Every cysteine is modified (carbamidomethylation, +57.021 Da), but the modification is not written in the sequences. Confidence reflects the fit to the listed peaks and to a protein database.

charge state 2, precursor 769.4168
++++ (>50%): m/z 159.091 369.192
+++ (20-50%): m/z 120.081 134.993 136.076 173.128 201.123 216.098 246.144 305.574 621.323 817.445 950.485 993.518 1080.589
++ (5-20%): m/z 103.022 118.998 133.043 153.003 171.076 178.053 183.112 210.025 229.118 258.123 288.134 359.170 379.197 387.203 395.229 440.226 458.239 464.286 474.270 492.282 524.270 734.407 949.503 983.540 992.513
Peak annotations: 246.144 y2 +NL; 983.540 y9; 1080.589 y10 +P; 201.123 b2 +VT; 387.203 b3 +W; 458.239 b4 +A; 949.503 b9; 229.118 y2-NH3; 183.112 b2-H2O; 369.192 b3-H2O; 440.226 b4-H2O; 173.128 a2; 216.098 int TN; 258.123 int WA; 288.134 int TW; 359.170 int TWA; 379.197 int PPPS; 395.229 int PPSI; 492.282 int PPPSI; 524.270 int PPSIE; 621.323 int PPPSIE; 159.091 imm. W
Putative IDs:
  VTWAPPPSIELTNL (confidence 0.90)
PTMs: none
Formula: C72H112N16O21
Mass error: +0.2 ppm
Bonds covered: 6 of 13
From protein: Fibronectin (Fn1, P11276)
Measured neutral mass: 1536.819 Da
Cleavage: one end was not made by the enzyme
Order not shown by the fragments: V1-T2, P6-I9, E10-T12, N13-L14

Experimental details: Taxonomy: Mus musculus. Sample conditions: treatment: pulsed SILAC heavy lysine diet. Protease used: trypsin. Dissociation method: HCD.